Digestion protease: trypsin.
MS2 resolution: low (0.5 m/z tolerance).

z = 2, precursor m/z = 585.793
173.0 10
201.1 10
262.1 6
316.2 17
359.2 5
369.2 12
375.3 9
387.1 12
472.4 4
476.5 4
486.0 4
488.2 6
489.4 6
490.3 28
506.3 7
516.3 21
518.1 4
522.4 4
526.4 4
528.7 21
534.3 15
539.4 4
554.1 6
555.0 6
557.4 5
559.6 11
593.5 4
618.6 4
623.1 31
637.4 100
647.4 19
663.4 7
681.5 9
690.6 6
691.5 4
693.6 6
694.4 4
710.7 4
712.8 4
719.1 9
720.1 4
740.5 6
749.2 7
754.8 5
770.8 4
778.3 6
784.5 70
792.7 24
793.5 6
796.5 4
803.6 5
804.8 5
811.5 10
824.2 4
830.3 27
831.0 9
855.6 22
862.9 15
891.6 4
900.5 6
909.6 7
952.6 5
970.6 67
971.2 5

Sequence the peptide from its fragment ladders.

Precursor neutral mass is 1169.571 Da (m/z 585.793, charge state 2+).

y series, C-terminal end first, starting from the mass of water plus a proton (19.018):
y2 262.1: +243.1 = possibly D + K/Q, or E + N, or G + W, or R + S (order not shown)
y3 375.3: +113.2 = L/I
y4 490.3: +115.0 = D
y5 637.4: +147.1 = F
y6 784.5: +147.1 = F
y7 855.6: +71.1 = A
y8 970.6: +115.0 = D
Step from the last y ion to MH+: 200.0 = possibly A + E, or L/I + S, or T + V (order not shown)

b series, read from the N-terminus, beginning at a proton (1.007):
b2 201.1: +200.1 = possibly A + E, or L/I + S, or T + V (order not shown)
b3 316.2: +115.1 = D
b4 387.1: +70.9 = A
b5 534.3: +147.2 = F
b6 681.5: +147.2 = F
b7 796.5: +115.0 = D
b8 909.6: +113.1 = L/I
Final b -> MH+ less water: 243.0 = possibly D + K/Q, or E + N, or G + W, or R + S (order not shown)

From these steps alone: <gap 200.1>DAFFDL<gap 243.1>. I and L are not distinguished.

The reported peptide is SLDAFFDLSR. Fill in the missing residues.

SL accounts for the 200.1 gap (calc. 200.116).
SR accounts for the 243.1 gap (calc. 243.133).
Its calculated mass is 1169.572 Da, and the precursor gives 1169.571.

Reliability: 0.99
Fragment assignments:
201.1  b2+
262.1  y2+
316.2  b3+
359.2  a4+
369.2  b4-H2O+
375.3  y3+
387.1  b4+
472.4  y4-H2O+
490.3  y4+
506.3  a5+
516.3  b5-H2O+
534.3  b5+
637.4  y5+
663.4  b6-H2O+
681.5  b6+
784.5  y6+
796.5  b7+
855.6  y7+
909.6  b8+
970.6  y8+